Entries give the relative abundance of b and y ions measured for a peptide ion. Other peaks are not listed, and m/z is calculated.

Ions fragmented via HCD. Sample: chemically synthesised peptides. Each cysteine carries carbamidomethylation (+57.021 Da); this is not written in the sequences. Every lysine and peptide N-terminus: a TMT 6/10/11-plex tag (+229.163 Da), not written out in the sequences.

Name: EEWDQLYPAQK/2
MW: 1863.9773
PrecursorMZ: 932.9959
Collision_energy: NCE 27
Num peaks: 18
359.213 15 b1
376.276 23 y1
488.255 22 b2
504.334 11 y2
575.371 4 y3
672.424 100 y4
674.335 9 b3
789.362 46 b4
835.488 29 y5
917.420 18 b5
948.572 9 y6
1030.504 26 b6
1076.630 17 y7
1191.657 5 y8
1193.568 30 b7
1361.657 2 b9
1377.736 4 y9
1489.716 2 b10

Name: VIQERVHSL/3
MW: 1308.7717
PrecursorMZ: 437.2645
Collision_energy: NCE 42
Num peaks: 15
110.071 95 imm. H
132.102 24 y1
219.134 12 y2
329.239 56 b1
356.193 2 y3
428.266 100 b5²⁺
442.323 28 b2
477.800 8 b6²⁺
546.330 7 b7²⁺
570.381 14 b3
699.424 13 b4
740.405 2 y6
855.525 2 b5
868.464 3 y7
981.548 1 y8

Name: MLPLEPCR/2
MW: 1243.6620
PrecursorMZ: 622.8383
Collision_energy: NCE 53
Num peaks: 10
175.119 54 y1
335.150 6 y2
361.211 100 b1
432.202 37 y3
474.295 66 b2
561.245 2 y4
571.348 6 b3
674.329 1 y5
684.432 4 b4
771.382 4 y6

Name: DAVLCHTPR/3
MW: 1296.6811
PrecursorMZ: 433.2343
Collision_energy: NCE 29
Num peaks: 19
175.119 10 y1
255.643 23 y4²⁺
272.172 22 y2
335.658 18 y5²⁺
345.197 8 b1
373.219 35 y3
392.200 9 y6²⁺
416.234 43 b2
441.734 1 y7²⁺
463.242 7 b6²⁺
477.253 3 y8²⁺
510.278 54 y4
513.766 8 b7²⁺
515.303 100 b3
562.292 3 b8²⁺
628.387 52 b4
670.309 33 y5
783.393 8 y6
788.417 17 b5

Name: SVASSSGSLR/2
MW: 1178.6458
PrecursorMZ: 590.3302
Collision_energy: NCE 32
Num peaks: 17
175.119 71 y1
288.203 8 y2
317.202 39 b1
416.271 33 b2
432.257 4 y4
487.308 28 b3
519.289 10 y5
574.340 25 b4
606.321 12 y6
661.372 25 b5
693.353 27 y7
748.404 21 b6
764.390 60 y8
805.425 40 b7
863.458 57 y9
892.457 100 b8
1005.541 48 b9

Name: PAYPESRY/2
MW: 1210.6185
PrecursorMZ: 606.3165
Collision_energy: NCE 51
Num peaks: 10
182.081 8 y1
327.223 6 b1
338.182 6 y2
398.260 100 b2
425.214 28 y3
561.323 51 b3
651.310 15 y5
658.376 2 b4
787.419 3 b5
814.373 3 y6

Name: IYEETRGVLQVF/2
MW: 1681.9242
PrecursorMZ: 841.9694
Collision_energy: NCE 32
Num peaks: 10
343.254 38 b1
635.360 12 b3
645.866 12 b9²⁺
709.896 100 b10²⁺
759.430 88 b11²⁺
764.403 25 b4
919.536 38 y8
1048.579 12 y9
1177.641 25 b8
1340.684 62 y11

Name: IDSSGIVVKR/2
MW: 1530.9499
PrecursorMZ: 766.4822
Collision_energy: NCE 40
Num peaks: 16
175.119 100 y1
343.254 28 b1
458.281 84 b2
537.845 27 y8²⁺
545.313 11 b3
631.445 7 y3
632.345 11 b4
679.426 11 b9²⁺
689.367 21 b5
802.451 30 b6
901.519 26 b7
987.651 15 y7
1000.588 16 b8
1074.683 85 y8
1189.710 30 y9
1357.846 26 b9

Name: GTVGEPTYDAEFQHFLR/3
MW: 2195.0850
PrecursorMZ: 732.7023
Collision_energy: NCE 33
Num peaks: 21
175.119 11 y1
286.669 2 y4²⁺
288.203 6 y2
388.239 8 b2
435.271 11 y3
487.308 16 b3
524.272 7 y8²⁺
544.329 21 b4
572.330 16 y4
673.372 100 b5
700.389 15 y5
762.367 2 y12²⁺
847.457 21 y6
871.472 16 b7
976.500 16 y7
1047.537 19 y8
1149.562 6 b9
1162.564 25 y9
1220.600 2 b10
1325.627 11 y10
1426.675 3 y11

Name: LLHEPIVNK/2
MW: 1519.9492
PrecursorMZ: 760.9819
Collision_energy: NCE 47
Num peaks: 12
343.254 100 b1
376.276 22 y1
456.338 54 b2
490.319 21 y2
589.387 15 y3
593.397 17 b3
702.471 3 y4
722.440 9 b4
799.524 13 y5
819.493 2 b5
928.567 2 y6
932.577 1 b6

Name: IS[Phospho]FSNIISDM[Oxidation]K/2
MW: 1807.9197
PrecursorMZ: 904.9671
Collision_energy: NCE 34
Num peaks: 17
343.254 100 b1
376.276 48 y1
510.253 15 b2
523.311 66 y2
638.338 8 y3
657.321 4 b3
725.370 27 y4
838.454 21 y5
858.396 7 b5
951.538 5 y6
971.480 12 b6
1065.581 5 y7
1084.564 8 b7
1152.613 8 y8
1286.623 12 b9
1299.682 8 y9
1466.680 2 y10

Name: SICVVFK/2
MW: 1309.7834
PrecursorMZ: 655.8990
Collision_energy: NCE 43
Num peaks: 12
317.202 90 b1
376.276 93 y1
430.286 39 b2
523.344 78 y2
590.317 100 b3
622.413 46 y3
689.385 63 b4
721.481 16 y4
788.454 40 b5
881.512 23 y5
935.522 9 b6
994.596 4 y6

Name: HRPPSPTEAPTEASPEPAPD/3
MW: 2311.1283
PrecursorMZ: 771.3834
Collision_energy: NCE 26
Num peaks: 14
231.098 100 y2
302.135 2 y3
399.187 31 y4
523.330 1 b2
601.828 2 b9²⁺
625.283 8 y6
700.878 1 b11²⁺
712.315 2 y7
765.399 7 b12²⁺
800.918 11 b13²⁺
844.434 32 b14²⁺
957.481 66 b16²⁺
1006.008 2 b17²⁺
1041.526 42 b18²⁺